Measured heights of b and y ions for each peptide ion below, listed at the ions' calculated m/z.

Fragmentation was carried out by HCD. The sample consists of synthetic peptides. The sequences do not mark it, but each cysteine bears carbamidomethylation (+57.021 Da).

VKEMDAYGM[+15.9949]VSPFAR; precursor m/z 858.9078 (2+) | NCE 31
175.119  38% "y1"
228.171  67% "b2"
246.156  8% "y2"
357.213  57% "b3"
488.254  18% "b4"
490.277  68% "y4"
577.309  72% "y5"
603.281  39% "b5"
674.318  24% "b6"
676.378  39% "y6"
809.374  72% "y14 2+"
823.413  18% "y7"
837.381  32% "b7"
880.435  100% "y8"
1041.438  10% "b9"
1043.498  70% "y9"
1114.535  86% "y10"
1140.506  12% "b10"
1229.562  50% "y11"
1360.602  52% "y12"
1471.660  11% "b13"
1489.645  74% "y13"

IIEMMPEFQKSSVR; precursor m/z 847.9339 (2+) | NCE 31
175.119  6% "y1"
227.175  22% "b2"
274.187  1% "y2"
356.218  38% "b3"
361.219  1% "y3"
448.251  5% "y4"
487.258  18% "b4"
539.288  25% "y9 2+"
576.346  4% "y5"
604.808  7% "y10 2+"
618.299  3% "b5"
670.328  7% "y11 2+"
704.405  3% "y6"
734.850  13% "y12 2+"
791.392  7% "y13 2+"
851.473  6% "y7"
980.516  3% "y8"
1077.569  100% "y9"
1208.609  17% "y10"
1339.650  9% "y11"
1468.692  11% "y12"

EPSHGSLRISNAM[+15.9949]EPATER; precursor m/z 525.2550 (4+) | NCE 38
175.119  29% "y1"
227.103  2% "b2"
287.153  22% "y5 2+"
304.162  3% "y2"
314.135  2% "b3"
405.209  19% "y3"
476.246  32% "y4"
532.778  2% "b10 2+"
573.299  100% "y5"
589.799  28% "b11 2+"
625.318  34% "b12 2+"
698.836  3% "b13 2+"
702.342  11% "y6"
763.357  3% "b14 2+"

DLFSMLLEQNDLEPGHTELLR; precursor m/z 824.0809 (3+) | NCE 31
175.119  13% "y1"
229.118  37% "b2"
376.187  13% "b3"
384.722  4% "y6 2+"
401.287  5% "y3"
461.759  27% "y8 2+"
463.219  13% "b4"
526.280  3% "y9 2+"
530.330  5% "y4"
594.259  7% "b5"
631.377  8% "y5"
640.336  6% "y11 2+"
697.357  12% "y12 2+"
707.343  11% "b6"
761.386  13% "y13 2+"
825.908  21% "y14 2+"
882.450  32% "y15 2+"
922.510  100% "y8"
938.992  27% "y16 2+"
1004.512  10% "y17 2+"
1048.028  18% "y18 2+"
1051.553  18% "y9"
1121.562  10% "y19 2+"
1164.637  11% "y10"
1279.664  8% "y11"
1393.707  9% "y12"

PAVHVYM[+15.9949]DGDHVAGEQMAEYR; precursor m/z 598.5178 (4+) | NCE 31
169.097  12% "b2"
175.119  16% "y1"
268.166  9% "b3"
269.635  3% "y4 2+"
334.182  11% "b6 2+"
338.182  54% "y2"
405.224  25% "b4"
407.699  3% "b7 2+"
413.513  11% "b11 3+"
446.536  4% "b12 3+"
467.225  45% "y3"
470.215  8% "b13 3+"
504.293  20% "b5"
532.237  9% "b15 3+"
538.262  100% "y4"
551.237  6% "b10 2+"
574.923  7% "b16 3+"
619.767  22% "b11 2+"
667.356  5% "b6"
669.301  48% "b12 2+"
669.302  48% "y5"
685.296  8% "b19 3+"
704.819  11% "b13 2+"
733.330  13% "b14 2+"
765.337  7% "y20 3+"
797.361  7% "y6"
797.851  28% "b15 2+"
861.881  28% "b16 2+"
926.404  23% "y7"
927.401  5% "b17 2+"
1054.462  7% "y9"

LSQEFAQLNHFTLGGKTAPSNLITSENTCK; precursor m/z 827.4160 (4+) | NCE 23
147.113  11% "y1"
201.123  23% "b2"
307.143  6% "y2"
329.182  4% "b3"
408.191  6% "y3"
420.182  8% "y7 2+"
458.225  6% "b4"
522.234  8% "y4"
605.293  8% "b5"
651.277  10% "y5"
676.330  4% "b6"
682.330  4% "y12 2+"
708.849  8% "b12 2+"
738.309  30% "y6"
748.047  5% "b21 3+"
765.391  6% "b13 2+"
785.741  5% "b22 3+"
804.389  7% "b7"
835.092  7% "y23 3+"
839.356  100% "y7"
857.118  4% "b24 3+"
889.441  6% "y17 2+"
901.457  26% "y25 3+"
945.983  7% "y18 2+"
950.480  17% "y26 3+"
952.440  31% "y8"
972.502  4% "b18 2+"
993.494  22% "y27 3+"
996.507  10% "y19 2+"
1031.516  16% "b9"
1036.180  9% "y28 3+"
1064.545  4% "b20 2+"
1065.191  13% "y29 3+"
1065.525  35% "y9"
1070.041  6% "y20 2+"
1121.566  27% "b21 2+"
1168.575  6% "b10"
1178.108  21% "b22 2+"
1363.652  11% "y12"
1425.216  4% "y26 2+"